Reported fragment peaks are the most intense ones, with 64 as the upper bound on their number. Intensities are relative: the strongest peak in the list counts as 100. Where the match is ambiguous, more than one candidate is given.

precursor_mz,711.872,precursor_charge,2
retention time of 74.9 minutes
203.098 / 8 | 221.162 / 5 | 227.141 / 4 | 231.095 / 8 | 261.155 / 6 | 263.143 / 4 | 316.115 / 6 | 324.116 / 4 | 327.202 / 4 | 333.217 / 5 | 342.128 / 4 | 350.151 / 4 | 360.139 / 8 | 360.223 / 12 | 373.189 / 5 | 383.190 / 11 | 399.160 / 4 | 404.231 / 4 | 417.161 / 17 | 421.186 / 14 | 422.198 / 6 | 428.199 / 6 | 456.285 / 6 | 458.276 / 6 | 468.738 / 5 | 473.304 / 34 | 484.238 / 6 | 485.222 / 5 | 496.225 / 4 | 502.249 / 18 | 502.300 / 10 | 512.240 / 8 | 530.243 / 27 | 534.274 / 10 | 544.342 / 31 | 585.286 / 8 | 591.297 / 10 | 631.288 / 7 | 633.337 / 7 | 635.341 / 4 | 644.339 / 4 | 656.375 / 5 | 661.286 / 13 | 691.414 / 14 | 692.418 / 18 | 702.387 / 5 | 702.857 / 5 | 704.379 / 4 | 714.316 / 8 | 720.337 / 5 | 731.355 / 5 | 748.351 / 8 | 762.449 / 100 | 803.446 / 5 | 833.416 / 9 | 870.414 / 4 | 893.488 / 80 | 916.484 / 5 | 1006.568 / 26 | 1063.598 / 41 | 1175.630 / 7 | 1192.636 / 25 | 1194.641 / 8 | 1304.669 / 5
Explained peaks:
261.155 → y2
360.223 → y3
473.304 → y4
544.342 → y5
691.414 → y6
762.449 → y7
893.488 → y8
1006.568 → y9
1063.598 → y10
1192.636 → y11
231.095 → b2
360.139 → b3
417.161 → b4
530.243 → b5
661.286 → b6
456.285 → y4-NH3
1304.669 → y12-NH3
342.128 → b3-H2O
512.240 → b5-H2O
714.316 → b7-H2O
502.249 → a5
702.857 → parent-H2O++
316.115 → internal-EEG
327.202 → internal-LVN
350.151 → internal-MAF
373.189 → internal-GLMA
421.186 → internal-MAFA
Likeliest peptide: TEEGLMAFALVNK, 0.99
Modified residues: none
Molecular formula: C63H103N15O20S
Matched intensity: 69%
Bonds covered: 10 of 12
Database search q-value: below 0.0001
Precursor neutral mass: 1421.729 Da
Order not shown by the fragments: T1-E2, N12-K13

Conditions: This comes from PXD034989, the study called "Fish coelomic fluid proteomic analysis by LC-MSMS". Protease used: trypsin. What were the spectra measured on? timsTOF Pro.